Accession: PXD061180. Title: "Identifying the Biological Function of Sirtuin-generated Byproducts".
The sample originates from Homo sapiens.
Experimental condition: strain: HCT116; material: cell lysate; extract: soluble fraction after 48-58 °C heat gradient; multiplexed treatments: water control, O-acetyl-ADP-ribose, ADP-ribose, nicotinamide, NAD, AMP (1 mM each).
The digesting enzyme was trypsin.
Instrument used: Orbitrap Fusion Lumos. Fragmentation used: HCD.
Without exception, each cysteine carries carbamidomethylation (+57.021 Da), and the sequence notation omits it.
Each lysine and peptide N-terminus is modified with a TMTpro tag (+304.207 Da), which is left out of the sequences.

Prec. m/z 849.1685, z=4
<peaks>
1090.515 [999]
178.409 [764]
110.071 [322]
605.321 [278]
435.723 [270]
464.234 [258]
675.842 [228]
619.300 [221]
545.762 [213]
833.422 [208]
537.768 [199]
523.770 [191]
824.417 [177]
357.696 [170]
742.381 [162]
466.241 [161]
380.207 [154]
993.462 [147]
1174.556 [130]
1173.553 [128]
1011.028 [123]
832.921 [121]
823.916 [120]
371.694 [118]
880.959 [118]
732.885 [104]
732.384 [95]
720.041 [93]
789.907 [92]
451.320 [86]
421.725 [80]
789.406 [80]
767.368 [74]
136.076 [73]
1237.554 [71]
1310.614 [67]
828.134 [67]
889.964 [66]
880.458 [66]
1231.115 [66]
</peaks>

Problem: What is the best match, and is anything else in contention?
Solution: ANDHQGFYLLNSIIEHM(ox)PPESVDQYR
Estimated confidence: confident, 99%
Runners-up: -

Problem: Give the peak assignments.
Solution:
1090.515 y9
110.071 H immonium
605.321 b3
435.723 b5^2
464.234 b6^2
675.842 b9^2
619.300 b8^2
545.762 y9^2
833.422 b19^3
537.768 b7^2
824.417 b12-18^2 isotope
742.381 b4
466.241 y3
993.462 y8
1174.556 y10-64 isotope
1173.553 y10-64
832.921 b12^2
823.916 b12-18^2
371.694 b4^2
880.959 b13-18^2 isotope
732.885 b10^2 isotope
732.384 b10^2
789.907 b11^2 isotope
789.406 b11^2
767.368 y6
136.076 Y immonium
1237.554 y10
1310.614 y11-64
880.458 b13-18^2

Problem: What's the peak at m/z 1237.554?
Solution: m/z: 1237.554 | Ion: y10 | Description: the last 10 residues (MPPESVDQYR), charge 1+